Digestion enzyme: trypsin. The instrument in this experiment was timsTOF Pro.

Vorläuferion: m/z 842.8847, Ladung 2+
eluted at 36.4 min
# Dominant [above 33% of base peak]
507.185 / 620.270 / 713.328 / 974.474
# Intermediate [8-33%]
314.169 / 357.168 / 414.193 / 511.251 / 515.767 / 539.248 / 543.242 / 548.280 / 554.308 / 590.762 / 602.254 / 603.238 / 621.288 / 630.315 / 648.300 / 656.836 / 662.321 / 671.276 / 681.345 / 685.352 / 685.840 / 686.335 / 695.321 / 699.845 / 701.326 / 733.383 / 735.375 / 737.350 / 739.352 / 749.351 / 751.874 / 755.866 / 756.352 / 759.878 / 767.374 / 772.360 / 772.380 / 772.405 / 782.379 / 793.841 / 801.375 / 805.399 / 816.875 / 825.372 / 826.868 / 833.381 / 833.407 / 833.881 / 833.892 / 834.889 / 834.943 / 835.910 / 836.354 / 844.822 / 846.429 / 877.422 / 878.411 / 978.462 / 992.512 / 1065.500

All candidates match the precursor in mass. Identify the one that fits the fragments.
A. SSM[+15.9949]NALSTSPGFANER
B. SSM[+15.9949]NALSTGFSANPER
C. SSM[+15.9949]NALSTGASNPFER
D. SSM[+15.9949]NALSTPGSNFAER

The answer is C, SSM[+15.9949]NALSTGASNPFER. Matched b and y ions: 6 for A, 6 for B, 9 for C and 6 for D.

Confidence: 99%
Annotated peaks: 548.280 y4+ | 662.321 y5+ | 749.351 y6+ | 877.422 y8+ | 978.462 y9+ | 1065.500 y10+ | 755.866 y14++ | 507.185 b5+ | 620.270 b6+ | 602.254 b6-H2O+ | 603.238 b6-NH3+ | 801.375 b9-CH4SO+ | 833.881 precursor-H2O++